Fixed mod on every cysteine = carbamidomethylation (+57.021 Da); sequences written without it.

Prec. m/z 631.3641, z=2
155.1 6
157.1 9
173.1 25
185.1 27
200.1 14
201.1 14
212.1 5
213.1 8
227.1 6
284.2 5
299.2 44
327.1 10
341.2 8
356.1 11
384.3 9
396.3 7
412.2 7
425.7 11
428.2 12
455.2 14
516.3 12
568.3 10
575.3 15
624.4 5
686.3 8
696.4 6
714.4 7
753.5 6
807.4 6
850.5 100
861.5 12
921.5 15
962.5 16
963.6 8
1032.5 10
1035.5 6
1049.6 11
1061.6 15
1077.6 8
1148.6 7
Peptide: LANLPEEVIQK(+8.01) 99%
Molecular formula: C50[13C]6H96N12[15N]2O18; Calculated mass: 1260.7169 Da; Precursor error: -2.6 ppm; Explained intensity: 52%; Protein: DNA mismatch repair protein Msh6 (MSH6, P52701); Location: 1305-1315; Protein's organism: Homo sapiens; Observed mass: 1260.714 Da; Order not fixed by the main ion series: E7-V8, I9-Q10
What each peak is: 155.1 [y1+] | 157.1 [a2+] | 185.1 [b2+] | 299.2 [b3+] | 384.3 [a4+] | 396.3 [y3+] | 412.2 [b4+] | 425.7 [y7++] | 575.3 [y10++] | 624.4 [y5+] | 753.5 [y6+] | 850.5 [y7+] | 962.5 [b9-NH3+] | 1077.6 [y9+] | 1148.6 [y10+]

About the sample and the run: The analysed material came from Homo sapiens. Cleavage enzyme: trypsin. For these measurements the instrument was Orbitrap Ascend and fragmentation was done by HCD. MS2 resolution: low (0.5 m/z tolerance).